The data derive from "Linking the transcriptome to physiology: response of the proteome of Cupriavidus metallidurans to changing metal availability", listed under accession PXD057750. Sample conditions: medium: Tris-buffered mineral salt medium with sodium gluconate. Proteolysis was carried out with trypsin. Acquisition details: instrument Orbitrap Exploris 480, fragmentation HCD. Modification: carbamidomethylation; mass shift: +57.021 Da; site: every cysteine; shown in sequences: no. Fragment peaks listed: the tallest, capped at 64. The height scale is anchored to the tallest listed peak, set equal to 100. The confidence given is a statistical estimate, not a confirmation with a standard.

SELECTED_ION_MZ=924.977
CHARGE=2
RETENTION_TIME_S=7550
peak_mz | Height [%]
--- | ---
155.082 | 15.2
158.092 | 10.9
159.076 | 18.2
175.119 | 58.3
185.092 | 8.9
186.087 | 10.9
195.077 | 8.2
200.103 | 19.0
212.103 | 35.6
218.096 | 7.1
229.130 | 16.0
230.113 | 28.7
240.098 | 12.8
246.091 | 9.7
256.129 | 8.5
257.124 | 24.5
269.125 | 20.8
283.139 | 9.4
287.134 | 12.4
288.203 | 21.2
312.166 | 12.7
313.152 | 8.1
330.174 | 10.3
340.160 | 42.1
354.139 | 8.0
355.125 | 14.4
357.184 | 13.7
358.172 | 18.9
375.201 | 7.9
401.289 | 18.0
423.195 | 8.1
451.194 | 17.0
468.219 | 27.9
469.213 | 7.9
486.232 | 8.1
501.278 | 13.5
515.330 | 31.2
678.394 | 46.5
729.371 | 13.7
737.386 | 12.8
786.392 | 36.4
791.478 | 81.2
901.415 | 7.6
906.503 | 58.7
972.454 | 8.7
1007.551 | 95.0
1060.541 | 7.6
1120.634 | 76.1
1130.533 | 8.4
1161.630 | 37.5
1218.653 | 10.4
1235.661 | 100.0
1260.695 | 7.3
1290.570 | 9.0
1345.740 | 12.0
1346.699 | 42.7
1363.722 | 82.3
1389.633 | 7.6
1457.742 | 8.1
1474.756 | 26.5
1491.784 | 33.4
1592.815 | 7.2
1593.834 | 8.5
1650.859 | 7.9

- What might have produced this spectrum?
  GAAGTQQDLTDLYNLIR
Confidence: firm, 99%

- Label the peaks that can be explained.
  * 1235.661 = y10
* 1007.551 = y8
* 1363.722 = y11
* 791.478 = y6
* 1120.634 = y9
* 906.503 = y7
* 175.119 = y1
* 678.394 = y5
* 1346.699 = y11-17
* 340.160 = b5-18
* 212.103 = internal TQ-18
* 1491.784 = y12
* 515.330 = y4
* 230.113 = internal TQ
* 468.219 = b6-18
* 1474.756 = y12-17
* 257.124 = b4
* 288.203 = y2
* 269.125 = internal GTQ-18
* 200.103 = b3
* 358.172 = b5
* 159.076 = internal GT
* 401.289 = y3
* 229.130 = a4
* 737.386 = y12-18^2+
* 287.134 = internal GTQ
* 158.092 = y1-17
* 330.174 = a5
* 486.232 = b6
* 1592.815 = y13

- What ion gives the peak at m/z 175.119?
  The peak at m/z 175.119 is assigned to y1, which represents the last residue (R), charge 1+.

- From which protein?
  3-deoxy-D-manno-oct-2-ulosonic acid (Kdo) hydroxylase (Rmet_0157, Q1LS33), residues 78 to 94.

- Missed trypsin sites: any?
  The peptide contains none.